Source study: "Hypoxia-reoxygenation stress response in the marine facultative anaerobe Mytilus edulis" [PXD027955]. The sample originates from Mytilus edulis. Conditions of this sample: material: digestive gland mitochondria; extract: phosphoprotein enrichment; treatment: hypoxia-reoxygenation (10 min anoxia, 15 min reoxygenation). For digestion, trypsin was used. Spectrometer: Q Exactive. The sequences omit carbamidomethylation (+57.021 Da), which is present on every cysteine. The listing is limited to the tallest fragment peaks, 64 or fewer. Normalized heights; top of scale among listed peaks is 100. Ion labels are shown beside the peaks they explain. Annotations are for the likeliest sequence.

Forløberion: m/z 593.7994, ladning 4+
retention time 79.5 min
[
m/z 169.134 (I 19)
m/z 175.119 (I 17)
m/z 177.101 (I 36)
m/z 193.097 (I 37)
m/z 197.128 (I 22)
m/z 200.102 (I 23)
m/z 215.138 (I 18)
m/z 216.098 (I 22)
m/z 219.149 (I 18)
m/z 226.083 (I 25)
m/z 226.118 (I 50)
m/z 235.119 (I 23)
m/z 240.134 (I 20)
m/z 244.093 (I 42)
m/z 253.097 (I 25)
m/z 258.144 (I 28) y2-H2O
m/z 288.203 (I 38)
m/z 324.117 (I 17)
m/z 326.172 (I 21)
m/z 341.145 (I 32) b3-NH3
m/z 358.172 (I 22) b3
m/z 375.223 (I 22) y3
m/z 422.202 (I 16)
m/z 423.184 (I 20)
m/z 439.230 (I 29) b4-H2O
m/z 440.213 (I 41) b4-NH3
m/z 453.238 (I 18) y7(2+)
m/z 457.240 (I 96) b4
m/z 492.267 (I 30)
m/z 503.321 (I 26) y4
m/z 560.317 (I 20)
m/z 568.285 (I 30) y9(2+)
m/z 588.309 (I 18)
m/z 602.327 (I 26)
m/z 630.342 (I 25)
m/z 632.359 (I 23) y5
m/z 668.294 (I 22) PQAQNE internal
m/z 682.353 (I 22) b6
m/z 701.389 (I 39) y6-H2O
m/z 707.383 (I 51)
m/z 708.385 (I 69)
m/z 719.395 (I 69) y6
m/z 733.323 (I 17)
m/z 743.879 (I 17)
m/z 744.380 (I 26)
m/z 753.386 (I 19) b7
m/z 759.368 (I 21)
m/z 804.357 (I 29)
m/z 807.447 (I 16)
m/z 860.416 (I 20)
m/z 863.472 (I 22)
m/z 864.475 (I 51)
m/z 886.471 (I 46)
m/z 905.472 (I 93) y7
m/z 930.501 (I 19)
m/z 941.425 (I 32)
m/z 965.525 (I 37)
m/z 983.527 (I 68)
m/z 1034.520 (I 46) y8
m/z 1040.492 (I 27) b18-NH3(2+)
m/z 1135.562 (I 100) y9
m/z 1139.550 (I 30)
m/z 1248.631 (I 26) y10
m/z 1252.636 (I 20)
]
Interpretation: NDKVPQAQNEITEWSEKVEK
Chance of being right: 0.99
PTMs: none
Molecular formula: C102H162N28O37
Calculated mass: 2371.1656 Da
Explained intensity: 41%
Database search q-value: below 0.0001
Protein: Sorting nexin-2 (MEDL_19186, A0A8S3R6G4)
Organism: Mytilus edulis
Measured neutral mass: 2371.168 Da